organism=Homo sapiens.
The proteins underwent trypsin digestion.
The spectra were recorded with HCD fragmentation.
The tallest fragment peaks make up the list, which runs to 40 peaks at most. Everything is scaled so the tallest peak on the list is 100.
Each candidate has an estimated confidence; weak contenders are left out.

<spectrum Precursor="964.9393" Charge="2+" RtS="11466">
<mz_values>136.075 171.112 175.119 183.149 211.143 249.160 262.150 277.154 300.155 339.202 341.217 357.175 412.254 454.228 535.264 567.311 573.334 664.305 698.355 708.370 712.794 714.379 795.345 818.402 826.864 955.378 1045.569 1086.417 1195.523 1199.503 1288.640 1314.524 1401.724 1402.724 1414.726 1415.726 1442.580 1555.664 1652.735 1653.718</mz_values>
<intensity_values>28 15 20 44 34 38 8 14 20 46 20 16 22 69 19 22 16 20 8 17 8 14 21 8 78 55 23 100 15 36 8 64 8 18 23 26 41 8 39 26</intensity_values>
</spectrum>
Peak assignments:
mz,ion
175.119,y1+ +R
262.150,y2+ +S
535.264,y4+ +C[Carbamidomethyl]L
664.305,y5+ +E
795.345,y6+ +M
955.378,y7+ +C[Carbamidomethyl]
1086.417,y8+ +M
1199.503,y9+ +I
1314.524,y10+ +D
1442.580,y11+ +Q
1555.664,y12+ +L
1652.735,y13+ +P
826.864,y13++
277.154,b2+ +YL
712.794,y11-H2O++
249.160,a2+
183.149,internal LP-CO
211.143,internal LP
339.202,internal PLQ
357.175,internal LQD
454.228,internal PLQD
567.311,internal PLQDI
698.355,internal PLQDIM
136.075,imm Y
Candidates, best first:
1) YLPLQDIMC[Carbamidomethyl]MEC[Carbamidomethyl]LSR (almost certain)
Calculated monoisotopic mass: 1927.8664 Da
Precursor error: -1.2 ppm
Explained intensity: 75%
Species: Homo sapiens
Neutral mass: 1927.864 Da
Residues the ladder does not order: Y1-L2, C12-L13